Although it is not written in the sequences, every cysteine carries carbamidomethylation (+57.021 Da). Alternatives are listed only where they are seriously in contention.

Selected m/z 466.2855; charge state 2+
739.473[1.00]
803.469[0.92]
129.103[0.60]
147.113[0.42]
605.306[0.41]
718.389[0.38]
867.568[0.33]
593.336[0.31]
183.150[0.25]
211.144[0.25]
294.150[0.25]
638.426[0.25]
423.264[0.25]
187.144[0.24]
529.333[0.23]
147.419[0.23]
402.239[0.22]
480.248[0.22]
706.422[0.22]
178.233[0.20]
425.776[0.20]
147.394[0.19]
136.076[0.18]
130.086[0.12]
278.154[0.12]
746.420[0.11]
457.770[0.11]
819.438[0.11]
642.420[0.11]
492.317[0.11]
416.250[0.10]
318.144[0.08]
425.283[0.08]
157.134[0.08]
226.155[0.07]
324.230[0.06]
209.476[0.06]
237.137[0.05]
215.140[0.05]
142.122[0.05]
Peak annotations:
m/z 147.113: y1
m/z 294.150: y2
m/z 480.248: y4
m/z 593.336: y5
m/z 706.422: y6
m/z 803.469: y7
m/z 402.239: y7++
m/z 226.155: b2
m/z 638.426: b6
m/z 129.103: y1-H2O
m/z 130.086: y1-NH3
m/z 416.250: y4-CH4SO
m/z 529.333: y5-CH4SO
m/z 642.420: y6-CH4SO
m/z 739.473: y7-CH4SO
m/z 457.770: prec-NH3++
m/z 324.230: int(PIL)
Possible peptides:
* KPILSVM(ox)K	0.99
Calculated mass: 930.5572 Da
Matched intensity: 56%
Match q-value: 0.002
Protein's organism: Trichoplusia ni
Neutral mass: 930.556 Da
Order taken from the database: S5-V6

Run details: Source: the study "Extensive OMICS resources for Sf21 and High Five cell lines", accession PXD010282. The study covers Spodoptera frugiperda and Trichoplusia ni. Sample details: strain: High Five; material: cells; extract: tryptic peptides, high pH reversed-phase prefractionated; method: MaxQuant Andromeda peak list, HCD FTMS. Protein digestion was performed with trypsin. Peaks come from MaxQuant's processed lists, in which most multiply charged fragments are given as 1+.